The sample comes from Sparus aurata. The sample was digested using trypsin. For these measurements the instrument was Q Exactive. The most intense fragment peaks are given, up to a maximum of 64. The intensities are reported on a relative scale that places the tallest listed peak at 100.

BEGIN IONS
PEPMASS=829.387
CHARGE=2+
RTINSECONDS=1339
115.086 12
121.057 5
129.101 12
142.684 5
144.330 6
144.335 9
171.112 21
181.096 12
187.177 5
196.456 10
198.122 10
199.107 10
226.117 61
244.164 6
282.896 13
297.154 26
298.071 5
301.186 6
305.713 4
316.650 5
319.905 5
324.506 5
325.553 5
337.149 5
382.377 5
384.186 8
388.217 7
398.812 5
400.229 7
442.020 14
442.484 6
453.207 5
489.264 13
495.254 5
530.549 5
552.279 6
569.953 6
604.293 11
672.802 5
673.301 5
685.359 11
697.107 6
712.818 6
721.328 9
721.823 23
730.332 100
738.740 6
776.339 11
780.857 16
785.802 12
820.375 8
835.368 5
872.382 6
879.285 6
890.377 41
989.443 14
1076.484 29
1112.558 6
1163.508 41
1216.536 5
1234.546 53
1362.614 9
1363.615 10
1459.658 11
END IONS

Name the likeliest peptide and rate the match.
PTPQASSVNGDDTSGPK (confidence 99%)

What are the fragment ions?
244.164 = y2; 301.186 = y3; 388.217 = y4; 489.264 = y5; 604.293 = y6; 776.339 = y8; 890.377 = y9; 989.443 = y10; 1076.484 = y11; 1163.508 = y12; 1234.546 = y13; 1362.614 = y14; 1459.658 = y15; 730.332 = y15 2+; 780.857 = y16 2+; 199.107 = b2; 495.254 = b5; 129.101 = y1-H2O; 872.382 = y9-H2O; 1216.536 = y13-H2O; 672.802 = y14-H2O 2+; 673.301 = y14-NH3 2+; 721.328 = y15-H2O 2+; 721.823 = y15-NH3 2+; 181.096 = b2-H2O; 171.112 = a2; 820.375 = parent-H2O 2+; 198.122 = PQ-CO internal; 226.117 = PQ internal; 297.154 = PQA internal; 384.186 = PQAS internal; 1363.615 = y14 13C

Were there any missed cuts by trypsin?
None.